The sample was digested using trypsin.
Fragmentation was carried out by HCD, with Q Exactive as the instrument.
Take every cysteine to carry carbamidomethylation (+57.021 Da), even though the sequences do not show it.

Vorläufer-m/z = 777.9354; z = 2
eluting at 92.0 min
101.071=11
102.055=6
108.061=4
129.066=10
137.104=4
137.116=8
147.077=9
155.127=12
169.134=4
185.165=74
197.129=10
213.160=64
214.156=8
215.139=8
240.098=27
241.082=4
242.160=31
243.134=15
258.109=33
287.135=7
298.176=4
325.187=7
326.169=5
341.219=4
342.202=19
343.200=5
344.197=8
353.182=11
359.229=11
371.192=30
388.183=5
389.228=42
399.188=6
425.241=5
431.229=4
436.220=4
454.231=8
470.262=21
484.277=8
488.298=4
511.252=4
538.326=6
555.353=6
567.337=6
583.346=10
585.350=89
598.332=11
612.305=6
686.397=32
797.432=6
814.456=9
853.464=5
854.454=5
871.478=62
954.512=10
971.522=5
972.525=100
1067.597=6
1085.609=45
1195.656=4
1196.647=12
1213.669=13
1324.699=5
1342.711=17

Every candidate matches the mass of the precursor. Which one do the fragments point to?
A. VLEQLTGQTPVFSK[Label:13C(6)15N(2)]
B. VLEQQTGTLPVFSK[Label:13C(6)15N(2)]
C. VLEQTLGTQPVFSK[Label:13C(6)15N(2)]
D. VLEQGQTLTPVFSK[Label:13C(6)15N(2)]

Answer A: VLEQLTGQTPVFSK[Label:13C(6)15N(2)]. b and y ions that find a matching peak: 16 for A, 11 for B, 13 for C and 12 for D.

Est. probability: 99%
Assignments: 155.127 = y1 +K[Label:13C(6)15N(2)], 242.160 = y2 +S, 389.228 = y3 +F, 488.298 = y4 +V, 585.350 = y5 +P, 686.397 = y6 +T, 814.456 = y7 +Q, 871.478 = y8 +G, 972.525 = y9 +T, 1085.609 = y10 +L, 1213.669 = y11 +Q, 1342.711 = y12 +E, 213.160 = b2 +VL, 342.202 = b3 +E, 470.262 = b4 +Q, 583.346 = b5 +L, 137.116 = y1-H2O, 567.337 = y5-H2O, 797.432 = y7-NH3, 853.464 = y8-H2O, 854.454 = y8-NH3, 954.512 = y9-H2O, 1067.597 = y10-H2O, 1195.656 = y11-H2O, 1196.647 = y11-NH3, 598.332 = y11-H2O++, 1324.699 = y12-H2O, 185.165 = a2, 555.353 = a5, 169.134 = internal PV-CO, 197.129 = internal PV, 215.139 = internal LT, 240.098 = internal EQ-H2O, 243.134 = internal LE, 258.109 = internal EQ, 287.135 = internal TGQ, 298.176 = internal TPV, 325.187 = internal QLT-H2O, 343.200 = internal QLT, 344.197 = internal PVF, 353.182 = internal LEQ-H2O, 371.192 = internal LEQ, 388.183 = internal TGQT, 431.229 = internal PVFS, 484.277 = internal LEQL, 101.071 = imm. Q, 102.055 = imm. E